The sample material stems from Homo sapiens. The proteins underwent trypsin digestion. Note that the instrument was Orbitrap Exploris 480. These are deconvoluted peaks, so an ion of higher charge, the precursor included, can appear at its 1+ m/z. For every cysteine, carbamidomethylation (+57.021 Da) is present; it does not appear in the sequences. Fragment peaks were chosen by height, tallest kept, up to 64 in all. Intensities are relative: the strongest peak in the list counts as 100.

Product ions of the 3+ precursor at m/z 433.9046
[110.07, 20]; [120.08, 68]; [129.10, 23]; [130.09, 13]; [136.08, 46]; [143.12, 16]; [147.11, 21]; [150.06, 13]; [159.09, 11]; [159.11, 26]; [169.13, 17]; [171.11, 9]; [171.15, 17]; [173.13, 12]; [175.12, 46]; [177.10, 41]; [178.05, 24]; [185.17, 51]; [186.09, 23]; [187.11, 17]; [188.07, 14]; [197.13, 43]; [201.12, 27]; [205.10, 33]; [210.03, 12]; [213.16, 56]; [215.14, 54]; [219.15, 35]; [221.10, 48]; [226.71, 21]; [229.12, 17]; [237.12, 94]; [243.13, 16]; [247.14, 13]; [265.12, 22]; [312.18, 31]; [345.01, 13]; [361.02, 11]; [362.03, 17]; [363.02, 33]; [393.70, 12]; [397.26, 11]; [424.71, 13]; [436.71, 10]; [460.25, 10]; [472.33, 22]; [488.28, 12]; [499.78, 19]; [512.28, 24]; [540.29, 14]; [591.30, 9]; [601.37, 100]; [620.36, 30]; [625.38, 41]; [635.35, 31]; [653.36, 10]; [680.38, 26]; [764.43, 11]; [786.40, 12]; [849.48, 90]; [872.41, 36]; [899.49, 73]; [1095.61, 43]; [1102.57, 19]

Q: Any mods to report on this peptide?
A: The answer is no.

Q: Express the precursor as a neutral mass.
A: First m/z − 1.00728, then × 3: 1298.692 Da.

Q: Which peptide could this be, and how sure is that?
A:
1. GFPVLSKMHQR 98%

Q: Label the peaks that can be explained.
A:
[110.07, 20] [H immonium]; [120.08, 68] [F immonium]; [129.10, 23] [?]; [130.09, 13] [?]; [136.08, 46] [?]; [143.12, 16] [?]; [147.11, 21] [?]; [150.06, 13] [?]; [159.09, 11] [?]; [159.11, 26] [?]; [169.13, 17] [?]; [171.11, 9] [?]; [171.15, 17] [?]; [173.13, 12] [?]; [175.12, 46] [y(1)]; [177.10, 41] [a(2)]; [178.05, 24] [?]; [185.17, 51] [?]; [186.09, 23] [?]; [187.11, 17] [?]; [188.07, 14] [?]; [197.13, 43] [?]; [201.12, 27] [?]; [205.10, 33] [b(2)]; [210.03, 12] [?]; [213.16, 56] [?]; [215.14, 54] [?]; [219.15, 35] [?]; [221.10, 48] [?]; [226.71, 21] [?]; [229.12, 17] [?]; [237.12, 94] [?]; [243.13, 16] [?]; [247.14, 13] [?]; [265.12, 22] [?]; [312.18, 31] [?]; [345.01, 13] [?]; [361.02, 11] [?]; [362.03, 17] [?]; [363.02, 33] [?]; [393.70, 12] [y(6)^2]; [397.26, 11] [?]; [424.71, 13] [?]; [436.71, 10] [?]; [460.25, 10] [?]; [472.33, 22] [?]; [488.28, 12] [?]; [499.78, 19] [y(8)^2]; [512.28, 24] [?]; [540.29, 14] [?]; [591.30, 9] [?]; [601.37, 100] [?]; [620.36, 30] [?]; [625.38, 41] [?]; [635.35, 31] [?]; [653.36, 10] [?]; [680.38, 26] [?]; [764.43, 11] [?]; [786.40, 12] [y(6)]; [849.48, 90] [?]; [872.41, 36] [?]; [899.49, 73] [y(7)]; [1095.61, 43] [y(9)]; [1102.57, 19] [?]

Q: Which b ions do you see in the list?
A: b2.

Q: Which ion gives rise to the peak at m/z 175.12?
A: Ion y(1) is the peak at m/z 175.12: the last residue (R), charge 1+.

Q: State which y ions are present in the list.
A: y1, y6, y7, y8 and y9.

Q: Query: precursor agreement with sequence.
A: Referenced to the computed m/z of 433.9045, the error is +0.2 ppm.